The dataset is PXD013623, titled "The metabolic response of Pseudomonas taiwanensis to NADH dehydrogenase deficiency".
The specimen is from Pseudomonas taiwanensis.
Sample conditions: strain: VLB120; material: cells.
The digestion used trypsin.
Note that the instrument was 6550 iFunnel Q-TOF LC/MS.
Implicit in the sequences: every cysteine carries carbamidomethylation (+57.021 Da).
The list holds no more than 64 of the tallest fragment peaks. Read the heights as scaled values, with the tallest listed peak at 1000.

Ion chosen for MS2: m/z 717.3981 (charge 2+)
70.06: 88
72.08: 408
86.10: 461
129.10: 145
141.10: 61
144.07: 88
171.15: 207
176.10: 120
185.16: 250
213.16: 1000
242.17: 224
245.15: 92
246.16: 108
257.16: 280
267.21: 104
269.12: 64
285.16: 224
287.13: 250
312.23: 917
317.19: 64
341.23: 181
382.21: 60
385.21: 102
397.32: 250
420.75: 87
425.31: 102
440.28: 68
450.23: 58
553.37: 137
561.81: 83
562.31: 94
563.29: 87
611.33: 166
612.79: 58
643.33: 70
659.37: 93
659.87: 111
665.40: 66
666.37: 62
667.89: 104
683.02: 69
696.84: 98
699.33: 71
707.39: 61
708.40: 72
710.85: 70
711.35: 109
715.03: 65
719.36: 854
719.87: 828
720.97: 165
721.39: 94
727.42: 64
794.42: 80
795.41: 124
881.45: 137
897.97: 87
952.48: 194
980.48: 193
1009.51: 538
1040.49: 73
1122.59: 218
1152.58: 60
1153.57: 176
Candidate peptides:
- VLVIGASSGYGLAAR, probability 90%
Modifications: none | Elemental formula: C64H108N18O19 | Monoisotopic mass: 1432.8038 Da | Precursor error: -15.4 ppm | Bond coverage: 9 of 14 | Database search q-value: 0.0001 | Protein: Enoyl-[acyl-carrier-protein] reductase [NADH] (fabV, A0ABR6VBZ6) | Protein positions: 45-59 | Organism: Pseudomonas taiwanensis | Neutral mass: 1432.782 Da
Annotated peaks:
70.06: 88 <none>
72.08: 408 <imm V>
86.10: 461 <imm L/I>
129.10: 145 <none>
141.10: 61 <none>
144.07: 88 <none>
171.15: 207 <none>
176.10: 120 <none>
185.16: 250 <a2>
213.16: 1000 <b2>
242.17: 224 <none>
245.15: 92 <none>
246.16: 108 <y2>
257.16: 280 <none>
267.21: 104 <none>
269.12: 64 <none>
285.16: 224 <none>
287.13: 250 <none>
312.23: 917 <b3>
317.19: 64 <y3>
341.23: 181 <none>
382.21: 60 <none>
385.21: 102 <none>
397.32: 250 <a4>
420.75: 87 <none>
425.31: 102 <b4>
440.28: 68 <none>
450.23: 58 <none>
553.37: 137 <b6>
561.81: 83 <y12++>
562.31: 94 <y12++ iso1>
563.29: 87 <none>
611.33: 166 <y13++>
612.79: 58 <none>
643.33: 70 <none>
659.37: 93 <y14-NH3++>
659.87: 111 <y14-NH3++ iso1>
665.40: 66 <none>
666.37: 62 <none>
667.89: 104 <none>
683.02: 69 <none>
696.84: 98 <none>
699.33: 71 <none>
707.39: 61 <y7>
708.40: 72 <precursor-H2O++>
710.85: 70 <none>
711.35: 109 <none>
715.03: 65 <none>
719.36: 854 <none>
719.87: 828 <none>
720.97: 165 <none>
721.39: 94 <none>
727.42: 64 <b8>
794.42: 80 <y8>
795.41: 124 <none>
881.45: 137 <y9>
897.97: 87 <none>
952.48: 194 <y10>
980.48: 193 <none>
1009.51: 538 <y11>
1040.49: 73 <none>
1122.59: 218 <y12>
1152.58: 60 <none>
1153.57: 176 <none>